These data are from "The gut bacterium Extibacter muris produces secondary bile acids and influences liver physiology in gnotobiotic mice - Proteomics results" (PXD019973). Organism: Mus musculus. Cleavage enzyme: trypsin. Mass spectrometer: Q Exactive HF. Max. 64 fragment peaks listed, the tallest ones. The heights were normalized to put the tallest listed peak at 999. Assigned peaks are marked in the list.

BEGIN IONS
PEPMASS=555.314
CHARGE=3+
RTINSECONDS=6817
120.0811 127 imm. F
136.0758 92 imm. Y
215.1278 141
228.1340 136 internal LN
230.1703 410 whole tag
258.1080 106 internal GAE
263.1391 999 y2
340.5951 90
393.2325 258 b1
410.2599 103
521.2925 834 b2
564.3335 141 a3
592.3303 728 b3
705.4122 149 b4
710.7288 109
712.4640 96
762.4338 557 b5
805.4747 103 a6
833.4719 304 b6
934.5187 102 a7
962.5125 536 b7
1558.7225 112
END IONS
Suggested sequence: [+229.1629]-YQALGAELNVLPF (99%)
Mods: a TMT 6/10/11-plex tag on the N-terminus
Explained intensity: 90%
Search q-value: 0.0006
Protein match: Cytosolic 10-formyltetrahydrofolate dehydrogenase (Aldh1l1, Q8R0Y6)
Order not fixed by the main ion series: L8-L11, P12-F13